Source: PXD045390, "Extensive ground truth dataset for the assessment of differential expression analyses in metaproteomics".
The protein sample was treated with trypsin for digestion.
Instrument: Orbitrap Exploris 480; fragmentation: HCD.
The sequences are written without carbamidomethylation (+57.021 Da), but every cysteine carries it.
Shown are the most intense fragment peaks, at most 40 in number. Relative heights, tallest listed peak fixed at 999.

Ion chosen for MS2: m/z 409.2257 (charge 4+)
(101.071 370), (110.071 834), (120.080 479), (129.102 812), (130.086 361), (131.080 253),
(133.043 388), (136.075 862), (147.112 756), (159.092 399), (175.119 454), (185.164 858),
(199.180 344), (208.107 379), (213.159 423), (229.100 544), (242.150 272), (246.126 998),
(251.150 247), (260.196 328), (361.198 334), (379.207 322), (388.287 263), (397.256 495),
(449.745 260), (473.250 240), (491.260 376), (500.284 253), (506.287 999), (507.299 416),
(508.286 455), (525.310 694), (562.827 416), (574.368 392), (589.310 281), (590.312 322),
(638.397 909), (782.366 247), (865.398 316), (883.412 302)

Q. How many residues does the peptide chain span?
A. 15 residues in total.

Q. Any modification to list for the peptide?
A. No modifications to list.

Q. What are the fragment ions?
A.
a2 246.126
y5 638.397
int. IV-CO 185.164
Imm-H 110.071
y1-H2O 129.102
y1 147.112
y4 525.310
y3 397.256
y4-NH3 508.286
int. IV 213.159
y11++ 562.827
a1 133.043
Imm-Q 101.071
y1-NH3 130.086
y2 260.196
int. LQH 379.207
b9-H2O 865.398
b9 883.412
int. LQ 242.150
int. HL 251.150
b8 782.366

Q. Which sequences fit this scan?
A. CIVHSAGGTLLQHLK (prob. 99%)